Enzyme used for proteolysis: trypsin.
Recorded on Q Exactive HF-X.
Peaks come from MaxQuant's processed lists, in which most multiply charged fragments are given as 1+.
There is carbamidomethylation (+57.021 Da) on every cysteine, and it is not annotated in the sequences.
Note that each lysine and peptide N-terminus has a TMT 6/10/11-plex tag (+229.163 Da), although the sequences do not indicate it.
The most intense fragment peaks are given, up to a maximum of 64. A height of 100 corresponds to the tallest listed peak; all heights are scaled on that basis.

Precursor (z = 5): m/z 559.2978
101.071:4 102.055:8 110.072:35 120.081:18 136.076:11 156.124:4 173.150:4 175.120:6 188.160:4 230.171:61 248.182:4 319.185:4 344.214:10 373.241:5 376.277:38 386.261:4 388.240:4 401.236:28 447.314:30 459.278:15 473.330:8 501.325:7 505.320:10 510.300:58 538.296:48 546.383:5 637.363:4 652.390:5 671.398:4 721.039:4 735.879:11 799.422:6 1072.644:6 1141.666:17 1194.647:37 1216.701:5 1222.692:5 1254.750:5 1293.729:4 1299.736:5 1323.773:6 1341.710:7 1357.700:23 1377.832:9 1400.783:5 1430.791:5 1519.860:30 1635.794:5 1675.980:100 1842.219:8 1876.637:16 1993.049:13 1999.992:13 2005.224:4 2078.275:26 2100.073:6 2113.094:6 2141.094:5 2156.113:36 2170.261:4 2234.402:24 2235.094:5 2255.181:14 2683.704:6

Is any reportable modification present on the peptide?
No modification to report.

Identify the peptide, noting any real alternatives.
1. NGHVYKYDGFRESEFEK (99%)

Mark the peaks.
376.28 -> y(1); 505.32 -> y(2); 652.39 -> y(3); 1357.70 -> y(9); 1635.79 -> y(11); 1993.05 -> y(12); 2156.11 -> y(13); 2255.18 -> y(14); 344.21 -> b(1); 401.24 -> b(2); 538.30 -> b(3); 637.36 -> b(4); 319.19 -> b(4)++; 2141.09 -> b(14); 373.24 -> a(2); 510.30 -> a(3); 2113.09 -> a(14); 799.42 -> int(YKYD); 102.06 -> Imm-E; 110.07 -> Imm-H; 120.08 -> Imm-F; 136.08 -> Imm-Y; 230.17 -> tag ion

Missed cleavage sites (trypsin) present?
The missed-cleavage count is 2, with no cut after K6 and R11.

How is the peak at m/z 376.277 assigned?
The peak at m/z 376.277 belongs to y(1), i.e. the last residue (K), charge 1+.

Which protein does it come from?
FACT complex subunit SSRP1 (SSRP1, Q08945), residues 68 to 84.

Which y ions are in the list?
y1, y2, y3, y9, y11, y12, y13 and y14.